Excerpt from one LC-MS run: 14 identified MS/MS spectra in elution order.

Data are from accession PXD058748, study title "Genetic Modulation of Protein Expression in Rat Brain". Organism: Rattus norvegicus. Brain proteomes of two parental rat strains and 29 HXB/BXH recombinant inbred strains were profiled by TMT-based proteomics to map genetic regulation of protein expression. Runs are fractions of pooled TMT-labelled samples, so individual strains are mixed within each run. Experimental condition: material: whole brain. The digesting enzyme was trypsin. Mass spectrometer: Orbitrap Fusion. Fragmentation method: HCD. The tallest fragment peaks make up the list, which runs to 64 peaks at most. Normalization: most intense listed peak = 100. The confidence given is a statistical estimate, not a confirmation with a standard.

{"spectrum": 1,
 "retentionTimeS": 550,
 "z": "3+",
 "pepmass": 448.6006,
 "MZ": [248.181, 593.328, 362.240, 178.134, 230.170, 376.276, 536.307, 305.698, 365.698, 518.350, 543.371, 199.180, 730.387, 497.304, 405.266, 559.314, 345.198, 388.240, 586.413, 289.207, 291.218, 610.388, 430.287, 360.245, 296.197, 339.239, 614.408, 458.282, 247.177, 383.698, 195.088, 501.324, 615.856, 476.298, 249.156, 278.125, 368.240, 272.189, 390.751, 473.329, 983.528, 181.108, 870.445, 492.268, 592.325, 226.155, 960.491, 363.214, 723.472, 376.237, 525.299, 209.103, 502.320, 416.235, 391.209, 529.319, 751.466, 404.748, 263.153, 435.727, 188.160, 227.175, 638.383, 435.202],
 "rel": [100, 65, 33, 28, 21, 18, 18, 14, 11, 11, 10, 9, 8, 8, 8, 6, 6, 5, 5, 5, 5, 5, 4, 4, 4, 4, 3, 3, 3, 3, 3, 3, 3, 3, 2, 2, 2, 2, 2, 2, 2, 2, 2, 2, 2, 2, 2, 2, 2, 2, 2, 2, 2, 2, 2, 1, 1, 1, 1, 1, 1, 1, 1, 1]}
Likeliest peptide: (tmt)-IISAHGC(cam)K(tmt)
ID confidence: firm
Modified residues: a TMT 6/10/11-plex tag on the N-terminus, carbamidomethylation on C7 and a TMT 6/10/11-plex tag on K8; Species: Rattus norvegicus; Measured neutral mass: 1342.780 Da; Stretches of unproven order: I1-S3
Matched peaks: y3 593.33; cleaved tag 230.17; y1 376.28; y2 536.31; y4 2+ 365.70; b3 543.37; y4 730.39; a4 586.41; b4 614.41; y7-H2O 983.53; y6-H2O 870.45; y7-H2O 2+ 492.27; a5 723.47; b5 2+ 376.24; b5 751.47; b6 2+ 404.75; y6-H2O 2+ 435.73

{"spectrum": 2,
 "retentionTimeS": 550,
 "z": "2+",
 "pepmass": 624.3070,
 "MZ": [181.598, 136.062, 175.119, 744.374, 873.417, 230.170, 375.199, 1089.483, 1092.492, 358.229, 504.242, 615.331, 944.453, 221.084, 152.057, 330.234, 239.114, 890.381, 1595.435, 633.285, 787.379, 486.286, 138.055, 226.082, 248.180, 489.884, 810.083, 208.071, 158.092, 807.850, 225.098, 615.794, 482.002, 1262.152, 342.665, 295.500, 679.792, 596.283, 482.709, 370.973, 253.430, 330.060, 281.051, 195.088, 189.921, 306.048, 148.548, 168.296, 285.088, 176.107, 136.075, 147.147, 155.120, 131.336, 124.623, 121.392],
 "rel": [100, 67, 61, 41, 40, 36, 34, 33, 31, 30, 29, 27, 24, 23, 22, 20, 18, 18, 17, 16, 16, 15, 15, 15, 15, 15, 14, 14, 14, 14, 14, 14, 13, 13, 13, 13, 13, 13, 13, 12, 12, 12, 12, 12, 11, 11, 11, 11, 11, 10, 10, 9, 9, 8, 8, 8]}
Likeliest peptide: (tmt)-QQEEEAER
ID confidence: firm
Modified residues: a TMT 6/10/11-plex tag on the N-terminus; Measured neutral mass: 1246.599 Da; Stretches of unproven order: none
Matched peaks: y1 175.12; b4 744.37; b5 873.42; cleaved tag 230.17; y3 375.20; b1 358.23; y4 504.24; b3 615.33; b6 944.45; a1 330.23; y7 890.38; y5 633.29; b2 486.29; y1-NH3 158.09; precursor-NH3 2+ 615.79

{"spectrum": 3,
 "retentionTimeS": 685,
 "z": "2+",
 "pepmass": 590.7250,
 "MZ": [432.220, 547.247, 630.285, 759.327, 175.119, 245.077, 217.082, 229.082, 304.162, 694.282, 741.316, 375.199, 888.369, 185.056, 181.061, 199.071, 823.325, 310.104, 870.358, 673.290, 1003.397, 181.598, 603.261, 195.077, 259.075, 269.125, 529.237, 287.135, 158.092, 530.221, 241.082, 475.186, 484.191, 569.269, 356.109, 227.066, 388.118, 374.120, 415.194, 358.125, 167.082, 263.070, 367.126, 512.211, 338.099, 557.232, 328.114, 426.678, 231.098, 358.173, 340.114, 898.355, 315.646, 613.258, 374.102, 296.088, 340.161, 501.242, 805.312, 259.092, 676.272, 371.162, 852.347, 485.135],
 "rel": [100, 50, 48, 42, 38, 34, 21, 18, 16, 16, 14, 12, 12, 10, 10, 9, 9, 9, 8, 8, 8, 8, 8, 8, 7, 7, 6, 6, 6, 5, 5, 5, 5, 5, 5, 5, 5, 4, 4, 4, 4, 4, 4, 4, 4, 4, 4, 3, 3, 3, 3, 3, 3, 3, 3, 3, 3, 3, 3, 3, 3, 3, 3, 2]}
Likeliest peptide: (ac)-ADEEM(ox)DGAER
ID confidence: firm
Modified residues: acetylation on the N-terminus and oxidation on M5; Species: Rattus norvegicus; Measured neutral mass: 1179.435 Da; Stretches of unproven order: A1-D2
Matched peaks: y4 432.22; y5 547.25; y6-CH4SO 630.29; y7-CH4SO 759.33; y1 175.12; internal DE 245.08; internal DE-CO 217.08; b2 229.08; y2 304.16; y6 694.28; y3 375.20; y8-CH4SO 888.37; y7 823.33; y9-CH4SO 1003.40; y5-H2O 529.24; y2-NH3 287.14; y1-NH3 158.09; y5-NH3 530.22; internal EE-H2O 241.08; internal DEE-H2O 356.11; internal DE-H2O 227.07; internal DEE 374.12; y4-NH3 415.19; b3 358.13; internal M(ox)D 263.07; internal EE-CO 231.10; y3-NH3 358.17; b3-H2O 340.11; y7-H2O 805.31; internal EE 259.09; y6-H2O 676.27

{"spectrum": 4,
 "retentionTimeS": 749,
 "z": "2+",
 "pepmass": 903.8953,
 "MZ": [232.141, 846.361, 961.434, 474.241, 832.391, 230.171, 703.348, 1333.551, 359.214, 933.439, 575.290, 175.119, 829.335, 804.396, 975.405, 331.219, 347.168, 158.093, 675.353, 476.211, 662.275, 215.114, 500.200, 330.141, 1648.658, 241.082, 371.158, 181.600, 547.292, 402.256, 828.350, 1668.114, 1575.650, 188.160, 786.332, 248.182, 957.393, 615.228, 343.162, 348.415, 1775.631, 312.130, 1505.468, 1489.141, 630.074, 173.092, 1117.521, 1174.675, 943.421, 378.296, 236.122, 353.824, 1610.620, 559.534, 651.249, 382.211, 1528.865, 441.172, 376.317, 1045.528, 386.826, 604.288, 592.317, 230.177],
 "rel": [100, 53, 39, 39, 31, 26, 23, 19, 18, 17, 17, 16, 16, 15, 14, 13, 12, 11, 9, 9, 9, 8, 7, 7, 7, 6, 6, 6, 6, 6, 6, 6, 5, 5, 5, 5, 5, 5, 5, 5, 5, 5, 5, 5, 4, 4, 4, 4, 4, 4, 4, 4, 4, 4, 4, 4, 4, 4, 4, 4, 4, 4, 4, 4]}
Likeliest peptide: (tmt)-EDTQEEPSGEEDGR
ID confidence: firm
Modified residues: a TMT 6/10/11-plex tag on the N-terminus; Measured neutral mass: 1805.776 Da; Stretches of unproven order: P7-S8, G9-E10
Matched peaks: y2 232.14; y8 846.36; b6 961.43; b2 474.24; b5 832.39; cleaved tag 230.17; b4 703.35; y12 1333.55; b1 359.21; a6 933.44; b3 575.29; y1 175.12; y8-NH3 829.34; a5 804.40; y9 975.41; a1 331.22; y3 347.17; y1-NH3 158.09; a4 675.35; y4 476.21; y6 662.28; y2-NH3 215.11; internal PSGEE 500.20; y3-NH3 330.14; internal EPSG 371.16; a3 547.29; y8-H2O 828.35; b12 1575.65; y9-H2O 957.39; internal PSGEED 615.23; b6-H2O 943.42

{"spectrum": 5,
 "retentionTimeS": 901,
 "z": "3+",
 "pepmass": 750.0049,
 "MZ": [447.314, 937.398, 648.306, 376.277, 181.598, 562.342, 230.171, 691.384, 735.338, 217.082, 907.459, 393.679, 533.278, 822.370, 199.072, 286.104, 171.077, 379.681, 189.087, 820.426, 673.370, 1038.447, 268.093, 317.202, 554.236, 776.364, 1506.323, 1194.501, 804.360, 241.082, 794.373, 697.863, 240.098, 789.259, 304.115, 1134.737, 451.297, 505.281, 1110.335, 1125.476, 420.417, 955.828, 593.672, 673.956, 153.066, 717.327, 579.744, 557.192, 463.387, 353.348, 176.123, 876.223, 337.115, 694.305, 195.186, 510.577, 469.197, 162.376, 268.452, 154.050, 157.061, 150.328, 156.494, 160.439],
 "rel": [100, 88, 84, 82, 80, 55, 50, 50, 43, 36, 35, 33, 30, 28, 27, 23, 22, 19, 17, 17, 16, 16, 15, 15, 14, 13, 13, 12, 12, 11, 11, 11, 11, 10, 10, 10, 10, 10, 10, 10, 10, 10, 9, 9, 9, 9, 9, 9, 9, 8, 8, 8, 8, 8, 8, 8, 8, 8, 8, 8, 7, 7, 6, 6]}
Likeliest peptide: (tmt)-SSEDSSDTSSESEEDAK(tmt)
ID confidence: firm
Modified residues: a TMT 6/10/11-plex tag on the N-terminus and a TMT 6/10/11-plex tag on K17; Measured neutral mass: 2246.993 Da; Stretches of unproven order: S2-E3, S10-E11
Matched peaks: y2 447.31; b7 937.40; b4 648.31; y1 376.28; y3 562.34; cleaved tag 230.17; y4 691.38; b5 735.34; internal SE 217.08; y6 907.46; b3 533.28; b6 822.37; internal SE-H2O 199.07; internal SDT-H2O 286.10; internal TS-H2O 171.08; internal TS 189.09; y5 820.43; y4-H2O 673.37; b8 1038.45; b1 317.20; b10-H2O 1194.50; b6-H2O 804.36; a6 794.37; internal SDT 304.12; a3 505.28; b9 1125.48; b5-H2O 717.33

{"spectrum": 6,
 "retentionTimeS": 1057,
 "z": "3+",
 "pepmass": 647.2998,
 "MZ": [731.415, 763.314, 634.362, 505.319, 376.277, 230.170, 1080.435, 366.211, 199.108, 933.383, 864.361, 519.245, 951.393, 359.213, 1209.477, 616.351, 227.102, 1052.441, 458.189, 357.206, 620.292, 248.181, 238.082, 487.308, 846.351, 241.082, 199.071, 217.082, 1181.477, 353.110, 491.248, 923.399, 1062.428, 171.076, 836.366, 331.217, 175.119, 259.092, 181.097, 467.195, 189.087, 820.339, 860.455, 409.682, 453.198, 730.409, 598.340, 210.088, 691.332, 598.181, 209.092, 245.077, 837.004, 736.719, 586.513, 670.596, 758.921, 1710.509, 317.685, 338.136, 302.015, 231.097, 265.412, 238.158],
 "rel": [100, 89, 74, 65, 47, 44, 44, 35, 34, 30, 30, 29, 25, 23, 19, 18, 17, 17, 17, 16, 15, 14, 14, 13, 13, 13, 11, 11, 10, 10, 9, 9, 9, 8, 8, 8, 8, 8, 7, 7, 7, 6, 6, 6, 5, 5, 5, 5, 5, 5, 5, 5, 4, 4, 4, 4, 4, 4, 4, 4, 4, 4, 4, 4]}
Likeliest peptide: (tmt)-EC(cam)EDTSEEPEEK(tmt)
ID confidence: firm
Modified residues: a TMT 6/10/11-plex tag on the N-terminus, carbamidomethylation on C2 and a TMT 6/10/11-plex tag on K12; Measured neutral mass: 1938.878 Da; Stretches of unproven order: E3-D4
Matched peaks: y4 731.42; b4 763.31; y3 634.36; y2 505.32; y1 376.28; cleaved tag 230.17; b7 1080.44; y4 2+ 366.21; internal EP-CO 199.11; b6-H2O 933.38; b5 864.36; b2 519.25; b6 951.39; b1 359.21; b8 1209.48; y3-H2O 616.35; internal EP 227.10; a7 1052.44; y4-H2O 2+ 357.21; a3 620.29; y2-H2O 487.31; b5-H2O 846.35; internal EE-H2O 241.08; internal DT-H2O 199.07; internal DT 217.08; a8 1181.48; a2 491.25; a6 923.40; b7-H2O 1062.43; internal TS-H2O 171.08; a5 836.37; a1 331.22; internal EE 259.09; internal TS 189.09; y5 860.46; internal EP-H2O 209.09; internal ED 245.08; y3 2+ 317.69; internal EE-CO 231.10

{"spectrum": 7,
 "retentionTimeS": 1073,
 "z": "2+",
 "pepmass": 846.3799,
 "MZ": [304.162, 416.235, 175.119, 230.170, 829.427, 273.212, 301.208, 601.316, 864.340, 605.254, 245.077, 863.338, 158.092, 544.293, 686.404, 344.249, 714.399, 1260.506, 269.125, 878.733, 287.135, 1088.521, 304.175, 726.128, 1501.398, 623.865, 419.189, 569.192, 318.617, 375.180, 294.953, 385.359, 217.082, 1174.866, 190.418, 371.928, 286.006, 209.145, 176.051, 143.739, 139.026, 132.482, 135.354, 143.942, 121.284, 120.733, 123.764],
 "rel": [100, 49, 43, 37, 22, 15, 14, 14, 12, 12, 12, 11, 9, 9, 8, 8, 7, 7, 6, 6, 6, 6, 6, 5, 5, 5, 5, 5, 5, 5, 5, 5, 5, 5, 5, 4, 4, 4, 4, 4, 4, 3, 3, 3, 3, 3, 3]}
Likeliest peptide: (tmt)-ADQGLDEEGEDER
ID confidence: firm
Modified residues: a TMT 6/10/11-plex tag on the N-terminus; Species: Rattus norvegicus; Measured neutral mass: 1690.745 Da; Stretches of unproven order: G9-E10
Matched peaks: y2 304.16; b2 416.24; y1 175.12; cleaved tag 230.17; b6 829.43; a1 273.21; b1 301.21; b4 601.32; y5 605.25; internal DE 245.08; y7 863.34; y1-NH3 158.09; b3 544.29; a5 686.40; b5 714.40; y2-NH3 287.14; y3 419.19; internal DE-CO 217.08

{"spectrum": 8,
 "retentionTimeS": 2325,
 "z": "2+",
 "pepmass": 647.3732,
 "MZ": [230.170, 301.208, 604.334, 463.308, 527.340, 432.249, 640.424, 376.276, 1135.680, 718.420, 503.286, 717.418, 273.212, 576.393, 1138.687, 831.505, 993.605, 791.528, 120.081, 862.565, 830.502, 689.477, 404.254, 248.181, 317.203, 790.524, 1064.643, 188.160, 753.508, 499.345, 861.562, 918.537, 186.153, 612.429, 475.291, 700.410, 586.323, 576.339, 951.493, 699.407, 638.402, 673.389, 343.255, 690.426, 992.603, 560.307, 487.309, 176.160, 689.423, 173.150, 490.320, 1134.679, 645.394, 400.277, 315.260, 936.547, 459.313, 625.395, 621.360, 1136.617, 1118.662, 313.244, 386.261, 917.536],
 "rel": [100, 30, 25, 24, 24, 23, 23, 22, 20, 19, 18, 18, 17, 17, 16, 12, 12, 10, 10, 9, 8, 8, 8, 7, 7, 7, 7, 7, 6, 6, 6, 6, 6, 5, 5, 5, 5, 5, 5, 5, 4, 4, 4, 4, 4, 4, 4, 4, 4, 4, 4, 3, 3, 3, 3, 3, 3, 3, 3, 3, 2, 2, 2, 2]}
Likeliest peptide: (tmt)-LGSWMNK(tmt)
ID confidence: good
Modified residues: a TMT 6/10/11-plex tag on the N-terminus and a TMT 6/10/11-plex tag on K7; Measured neutral mass: 1292.732 Da; Stretches of unproven order: none
Matched peaks: cleaved tag 230.17; y3-NH3 604.33; y1 376.28; y6 951.49; b4 673.39; b1 343.26; b3 487.31; y2 490.32; a4 645.39; b2 400.28; a1 315.26; a3 459.31; y3 621.36
Further peaks fit a co-eluting peptide: (tmt)-AMATLLSK(tmt) (2+), giving b2 432.25; y2 463.31; b3 503.29; y3 576.39; y4 689.48; b5 717.42; y5 790.52; b6 830.50; y6 861.56; b7 917.54; y7 992.60

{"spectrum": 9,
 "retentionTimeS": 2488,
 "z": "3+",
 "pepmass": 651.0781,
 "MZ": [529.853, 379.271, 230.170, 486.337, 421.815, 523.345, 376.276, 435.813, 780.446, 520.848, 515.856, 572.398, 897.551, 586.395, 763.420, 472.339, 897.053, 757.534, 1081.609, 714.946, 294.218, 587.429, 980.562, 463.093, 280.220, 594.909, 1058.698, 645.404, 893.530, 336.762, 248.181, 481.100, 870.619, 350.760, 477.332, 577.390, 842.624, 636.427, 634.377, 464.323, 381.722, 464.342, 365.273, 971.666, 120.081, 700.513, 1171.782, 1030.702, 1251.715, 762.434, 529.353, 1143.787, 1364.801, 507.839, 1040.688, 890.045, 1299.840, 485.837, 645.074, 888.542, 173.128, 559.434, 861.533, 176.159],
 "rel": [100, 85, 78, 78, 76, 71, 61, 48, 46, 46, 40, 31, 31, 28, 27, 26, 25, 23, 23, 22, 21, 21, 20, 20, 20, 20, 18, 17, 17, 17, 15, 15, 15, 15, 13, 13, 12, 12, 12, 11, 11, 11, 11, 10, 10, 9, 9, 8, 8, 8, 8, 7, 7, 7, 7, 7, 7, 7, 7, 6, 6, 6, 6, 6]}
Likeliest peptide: (tmt)-K(tmt)LGITSLQEFK(tmt)
ID confidence: firm
Modified residues: a TMT 6/10/11-plex tag on the N-terminus, a TMT 6/10/11-plex tag on K1 and a TMT 6/10/11-plex tag on K11; Species: Rattus norvegicus; Measured neutral mass: 1950.212 Da; Stretches of unproven order: none
Matched peaks: b6 2+ 529.85; b3 2+ 379.27; cleaved tag 230.17; b5 2+ 486.34; y2 523.35; y1 376.28; b4 2+ 435.81; y4 780.45; b6-H2O 2+ 520.85; b7 2+ 586.40; y4-NH3 763.42; b3 757.53; y7 1081.61; b9 2+ 714.95; b1 2+ 294.22; b1 587.43; y6 980.56; b6 1058.70; precursor-NH3 3+ 645.40; y5 893.53; b4 870.62; b2 2+ 350.76; b5-H2O 2+ 477.33; b7-H2O 2+ 577.39; a4 842.62; y3-H2O 634.38; y4-H2O 2+ 381.72; b5 971.67; immonium F 120.08; b2 700.51; b7 1171.78; a6 1030.70; y9 1251.72; y4-H2O 762.43; a7 1143.79; y10 1364.80; b6-H2O 1040.69; b8 1299.84; precursor-H2O 3+ 645.07; a1 559.43

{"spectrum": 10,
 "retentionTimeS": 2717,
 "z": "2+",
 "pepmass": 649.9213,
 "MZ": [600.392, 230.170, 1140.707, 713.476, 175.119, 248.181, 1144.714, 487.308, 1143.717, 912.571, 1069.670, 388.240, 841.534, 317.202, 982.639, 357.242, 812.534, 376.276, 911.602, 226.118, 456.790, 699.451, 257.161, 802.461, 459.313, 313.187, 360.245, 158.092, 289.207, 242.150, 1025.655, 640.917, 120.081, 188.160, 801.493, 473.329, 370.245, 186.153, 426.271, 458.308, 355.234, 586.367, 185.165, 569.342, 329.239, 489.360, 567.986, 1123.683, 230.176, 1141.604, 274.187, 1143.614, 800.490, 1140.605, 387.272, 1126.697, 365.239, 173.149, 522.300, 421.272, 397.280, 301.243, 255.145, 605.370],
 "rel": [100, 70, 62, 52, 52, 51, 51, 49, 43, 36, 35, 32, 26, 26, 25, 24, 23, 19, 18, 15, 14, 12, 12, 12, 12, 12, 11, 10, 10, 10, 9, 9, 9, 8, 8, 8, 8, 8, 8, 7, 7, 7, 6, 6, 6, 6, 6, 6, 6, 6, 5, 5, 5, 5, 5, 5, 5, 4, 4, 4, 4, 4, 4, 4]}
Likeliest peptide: (tmt)-SAVLIQALVR
ID confidence: firm
Modified residues: a TMT 6/10/11-plex tag on the N-terminus; Species: Rattus norvegicus; Measured neutral mass: 1297.828 Da; Stretches of unproven order: none
Matched peaks: b4 600.39; cleaved tag 230.17; b5 713.48; y1 175.12; b3 487.31; b7 912.57; b2 388.24; b6 841.53; b1 317.20; y9 982.64; y7 812.53; y8 911.60; y6 699.45; y2-NH3 257.16; a3 459.31; internal IQA 313.19; a2 360.25; y1-NH3 158.09; a1 289.21; internal IQ 242.15; b8 1025.66; precursor-H2O 2+ 640.92; y3-NH3 370.25; internal LIQA 426.27; y4 458.31; internal LIQ 355.23; y5 586.37; y5-NH3 569.34; y2 274.19; y3 387.27; internal AVLI 397.28

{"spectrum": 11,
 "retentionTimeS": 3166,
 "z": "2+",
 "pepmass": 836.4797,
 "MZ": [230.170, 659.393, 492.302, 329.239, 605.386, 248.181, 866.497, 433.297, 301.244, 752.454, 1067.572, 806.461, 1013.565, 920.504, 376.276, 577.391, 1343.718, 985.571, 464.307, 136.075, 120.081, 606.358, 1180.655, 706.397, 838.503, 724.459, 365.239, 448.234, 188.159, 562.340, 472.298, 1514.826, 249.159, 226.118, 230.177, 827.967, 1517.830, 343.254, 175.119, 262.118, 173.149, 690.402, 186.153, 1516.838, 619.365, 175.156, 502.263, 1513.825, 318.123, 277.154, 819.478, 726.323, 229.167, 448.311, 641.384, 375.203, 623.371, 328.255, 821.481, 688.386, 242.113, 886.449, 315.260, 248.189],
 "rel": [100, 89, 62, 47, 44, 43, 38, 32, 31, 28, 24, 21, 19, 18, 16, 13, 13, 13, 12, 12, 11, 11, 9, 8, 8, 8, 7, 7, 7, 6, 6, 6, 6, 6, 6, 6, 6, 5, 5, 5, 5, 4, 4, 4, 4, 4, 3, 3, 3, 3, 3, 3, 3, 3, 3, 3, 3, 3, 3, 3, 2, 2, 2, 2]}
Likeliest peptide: (tmt)-VYLFNFPEGK(tmt)
ID confidence: firm
Modified residues: a TMT 6/10/11-plex tag on the N-terminus and a TMT 6/10/11-plex tag on K10; Species: Rattus norvegicus; Measured neutral mass: 1670.945 Da; Stretches of unproven order: none
Matched peaks: cleaved tag 230.17; y4 659.39; b2 492.30; b1 329.24; b3 605.39; b5 866.50; y2 433.30; a1 301.24; b4 752.45; y7 1067.57; y5 806.46; b6 1013.57; y6 920.50; y1 376.28; a3 577.39; y9 1343.72; a6 985.57; a2 464.31; immonium Y 136.08; immonium F 120.08; y8 1180.66; a5 838.50; a4 724.46; y3 562.34; internal YL-CO 249.16; precursor-NH3 2+ 827.97; internal FN 262.12; internal YL 277.15; y4-H2O 641.38; internal LFN 375.20

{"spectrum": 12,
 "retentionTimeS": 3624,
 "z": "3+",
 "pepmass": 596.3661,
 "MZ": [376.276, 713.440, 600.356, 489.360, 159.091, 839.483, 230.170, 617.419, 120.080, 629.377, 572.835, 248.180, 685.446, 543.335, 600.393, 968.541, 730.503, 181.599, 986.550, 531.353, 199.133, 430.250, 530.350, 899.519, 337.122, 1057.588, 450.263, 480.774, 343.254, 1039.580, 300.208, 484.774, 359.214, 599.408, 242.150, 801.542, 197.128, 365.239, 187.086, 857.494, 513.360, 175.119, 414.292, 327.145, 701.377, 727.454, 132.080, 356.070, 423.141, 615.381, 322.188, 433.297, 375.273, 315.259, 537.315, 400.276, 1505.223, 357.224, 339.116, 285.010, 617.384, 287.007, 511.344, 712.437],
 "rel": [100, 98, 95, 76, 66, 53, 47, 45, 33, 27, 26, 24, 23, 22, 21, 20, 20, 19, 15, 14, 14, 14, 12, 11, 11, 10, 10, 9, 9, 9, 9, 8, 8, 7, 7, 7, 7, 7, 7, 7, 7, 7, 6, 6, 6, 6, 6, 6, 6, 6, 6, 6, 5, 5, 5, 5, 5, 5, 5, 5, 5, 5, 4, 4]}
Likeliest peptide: (tmt)-EALGLWSALQLK(tmt)
ID confidence: firm
Modified residues: a TMT 6/10/11-plex tag on the N-terminus and a TMT 6/10/11-plex tag on K12; Measured neutral mass: 1786.076 Da; Stretches of unproven order: none
Matched peaks: y1 376.28; b5 713.44; b4 600.36; y2 489.36; immonium W 159.09; cleaved tag 230.17; y3 617.42; a5 685.45; b3 543.34; y3-NH3 600.39; b7-H2O 968.54; y4 730.50; b7 986.55; b2 430.25; b6 899.52; b8 1057.59; b8-H2O 1039.58; b1 359.21; y3-H2O 599.41; internal LQ 242.15; y5 801.54

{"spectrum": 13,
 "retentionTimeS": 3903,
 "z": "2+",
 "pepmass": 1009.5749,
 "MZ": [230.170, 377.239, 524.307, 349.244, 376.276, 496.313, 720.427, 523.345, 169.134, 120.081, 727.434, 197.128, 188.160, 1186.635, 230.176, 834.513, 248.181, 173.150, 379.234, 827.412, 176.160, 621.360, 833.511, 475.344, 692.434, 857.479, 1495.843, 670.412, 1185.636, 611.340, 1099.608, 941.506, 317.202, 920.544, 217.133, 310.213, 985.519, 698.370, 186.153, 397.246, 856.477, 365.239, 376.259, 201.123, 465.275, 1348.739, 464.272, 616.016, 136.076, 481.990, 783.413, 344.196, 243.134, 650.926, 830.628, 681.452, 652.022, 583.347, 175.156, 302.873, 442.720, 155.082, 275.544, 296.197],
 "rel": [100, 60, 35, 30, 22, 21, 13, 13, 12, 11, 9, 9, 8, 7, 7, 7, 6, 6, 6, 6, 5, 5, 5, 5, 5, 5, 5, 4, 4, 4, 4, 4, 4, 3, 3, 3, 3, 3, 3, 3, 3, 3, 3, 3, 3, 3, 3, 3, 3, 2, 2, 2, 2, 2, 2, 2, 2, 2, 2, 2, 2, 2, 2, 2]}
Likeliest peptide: (tmt)-FFPVISLEEGFFK(tmt)
ID confidence: firm
Modified residues: a TMT 6/10/11-plex tag on the N-terminus and a TMT 6/10/11-plex tag on K13; Measured neutral mass: 2017.135 Da; Stretches of unproven order: none
Matched peaks: cleaved tag 230.17; b1 377.24; b2 524.31; a1 349.24; y1 376.28; a2 496.31; b4 720.43; y2 523.35; internal PV-CO 169.13; immonium F 120.08; y4 727.43; internal PV 197.13; b3 621.36; b5 833.51; a4 692.43; y3 670.41; y8 1185.64; b6 920.54; internal PVI 310.21; y6 985.52; internal PVIS 397.25; y5 856.48; internal IS 201.12; b10 1348.74; internal FPV 344.20; internal LE 243.13

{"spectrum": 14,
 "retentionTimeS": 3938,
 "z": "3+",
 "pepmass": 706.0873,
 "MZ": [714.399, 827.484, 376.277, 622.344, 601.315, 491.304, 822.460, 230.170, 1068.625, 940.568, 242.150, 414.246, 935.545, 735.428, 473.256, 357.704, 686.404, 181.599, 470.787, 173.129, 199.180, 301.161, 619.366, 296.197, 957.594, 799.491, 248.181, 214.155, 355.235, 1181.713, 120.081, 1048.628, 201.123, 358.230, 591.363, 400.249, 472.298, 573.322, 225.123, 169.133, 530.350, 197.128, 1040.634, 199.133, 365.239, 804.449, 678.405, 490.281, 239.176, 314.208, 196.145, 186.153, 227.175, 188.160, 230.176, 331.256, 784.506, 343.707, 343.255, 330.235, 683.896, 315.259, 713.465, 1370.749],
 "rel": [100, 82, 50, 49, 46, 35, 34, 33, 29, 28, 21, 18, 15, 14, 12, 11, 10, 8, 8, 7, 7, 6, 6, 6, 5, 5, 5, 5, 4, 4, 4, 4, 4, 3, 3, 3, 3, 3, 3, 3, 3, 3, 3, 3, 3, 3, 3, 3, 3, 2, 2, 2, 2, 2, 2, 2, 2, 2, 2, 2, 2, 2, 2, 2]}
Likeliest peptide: (tmt)-QDQLILQIISLMDK(tmt)
ID confidence: firm
Modified residues: a TMT 6/10/11-plex tag on the N-terminus and a TMT 6/10/11-plex tag on K14; Species: Rattus norvegicus; Measured neutral mass: 2115.240 Da; Stretches of unproven order: none
Matched peaks: b4 714.40; b5 827.48; y1 376.28; y3 622.34; b3 601.32; y2 491.30; y5 822.46; cleaved tag 230.17; b7 1068.63; b6 940.57; internal QL 242.15; y6 935.55; y4 735.43; b2 473.26; a4 686.40; internal IS-CO 173.13; internal LI-CO 199.18; internal IIS-H2O 296.20; a5 799.49; internal QL-CO 214.16; internal QLI 355.24; b8 1181.71; y7 1048.63; internal IS 201.12; b1 358.23; a3 573.32; a7 1040.63; y5-H2O 804.45; internal IIS 314.21; internal LI 227.18; a1 330.24